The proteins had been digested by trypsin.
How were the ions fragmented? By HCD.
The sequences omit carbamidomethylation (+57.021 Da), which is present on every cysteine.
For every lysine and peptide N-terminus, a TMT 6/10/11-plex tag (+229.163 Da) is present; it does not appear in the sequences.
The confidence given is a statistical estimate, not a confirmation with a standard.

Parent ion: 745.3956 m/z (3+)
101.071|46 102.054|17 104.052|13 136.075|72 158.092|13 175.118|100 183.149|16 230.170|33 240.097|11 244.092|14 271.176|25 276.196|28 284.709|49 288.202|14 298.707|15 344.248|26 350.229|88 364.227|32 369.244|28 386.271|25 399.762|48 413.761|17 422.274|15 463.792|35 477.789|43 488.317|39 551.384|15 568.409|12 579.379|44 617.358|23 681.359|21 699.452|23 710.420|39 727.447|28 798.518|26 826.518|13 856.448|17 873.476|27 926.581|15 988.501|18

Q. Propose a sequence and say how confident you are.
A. RPIMVQYEDQQESLLR
ID confidence: 0.99

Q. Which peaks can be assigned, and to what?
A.
mz,ion
101.071,immonium Q
102.054,immonium E
104.052,immonium M
136.075,immonium Y
158.092,y1-NH3
175.118,y1
230.170,cleaved tag
244.092,DQ internal
271.176,y2-NH3
288.202,y2
298.707,b3²⁺
364.227,b4²⁺
386.271,b1
413.761,b5²⁺
477.789,b6²⁺
488.317,y4
568.409,a3
579.379,b3-NH3
617.358,y5
681.359,b9²⁺
699.452,a4
710.420,b4-NH3
727.447,b4
798.518,a5
826.518,b5
856.448,y7-NH3
873.476,y7
988.501,y8